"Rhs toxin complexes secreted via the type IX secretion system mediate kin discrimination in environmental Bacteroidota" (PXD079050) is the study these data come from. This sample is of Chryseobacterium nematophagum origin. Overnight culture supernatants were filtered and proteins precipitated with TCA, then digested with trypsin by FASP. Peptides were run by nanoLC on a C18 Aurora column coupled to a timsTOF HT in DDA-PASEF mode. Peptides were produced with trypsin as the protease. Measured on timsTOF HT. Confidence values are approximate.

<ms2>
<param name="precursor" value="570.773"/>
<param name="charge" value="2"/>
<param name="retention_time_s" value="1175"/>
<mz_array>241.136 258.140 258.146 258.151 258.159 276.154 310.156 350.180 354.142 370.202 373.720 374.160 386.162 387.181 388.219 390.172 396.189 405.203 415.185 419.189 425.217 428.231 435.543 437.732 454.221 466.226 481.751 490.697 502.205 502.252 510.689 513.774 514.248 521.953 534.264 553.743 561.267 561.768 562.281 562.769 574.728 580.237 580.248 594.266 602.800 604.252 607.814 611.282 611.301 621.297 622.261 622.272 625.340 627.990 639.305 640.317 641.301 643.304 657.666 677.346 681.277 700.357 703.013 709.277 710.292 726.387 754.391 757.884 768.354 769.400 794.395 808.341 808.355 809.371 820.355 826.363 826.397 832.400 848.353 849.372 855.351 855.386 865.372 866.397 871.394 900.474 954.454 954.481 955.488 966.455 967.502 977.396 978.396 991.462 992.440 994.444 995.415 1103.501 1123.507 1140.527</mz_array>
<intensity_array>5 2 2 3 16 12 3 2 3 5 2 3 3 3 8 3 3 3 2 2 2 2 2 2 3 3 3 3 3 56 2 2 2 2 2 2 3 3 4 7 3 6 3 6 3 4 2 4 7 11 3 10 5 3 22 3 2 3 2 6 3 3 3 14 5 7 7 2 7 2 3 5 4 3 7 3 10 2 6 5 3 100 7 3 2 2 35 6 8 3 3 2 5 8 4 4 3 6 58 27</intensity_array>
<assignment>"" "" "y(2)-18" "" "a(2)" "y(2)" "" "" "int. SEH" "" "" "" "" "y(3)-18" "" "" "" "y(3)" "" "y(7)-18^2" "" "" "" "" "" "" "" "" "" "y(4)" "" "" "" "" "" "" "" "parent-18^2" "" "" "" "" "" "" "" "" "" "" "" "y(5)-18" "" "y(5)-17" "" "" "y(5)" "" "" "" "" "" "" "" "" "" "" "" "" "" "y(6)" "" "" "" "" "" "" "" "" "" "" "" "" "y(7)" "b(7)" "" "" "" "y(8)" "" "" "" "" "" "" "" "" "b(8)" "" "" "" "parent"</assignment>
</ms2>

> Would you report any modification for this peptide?
Nope.

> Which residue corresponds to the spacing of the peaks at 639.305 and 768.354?
Peak-to-peak difference 129.049; matches glutamate (E), residue mass 129.043.

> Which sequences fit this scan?
WVSEHPEEK (confident, 99%)

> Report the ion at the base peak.
The signal at m/z 855.386 corresponds to y(7), namely the last 7 residues (SEHPEEK), charge 1+.

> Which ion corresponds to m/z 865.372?
The signal at m/z 865.372 is annotated b(7): the first 7 residues (WVSEHPE), charge 1+.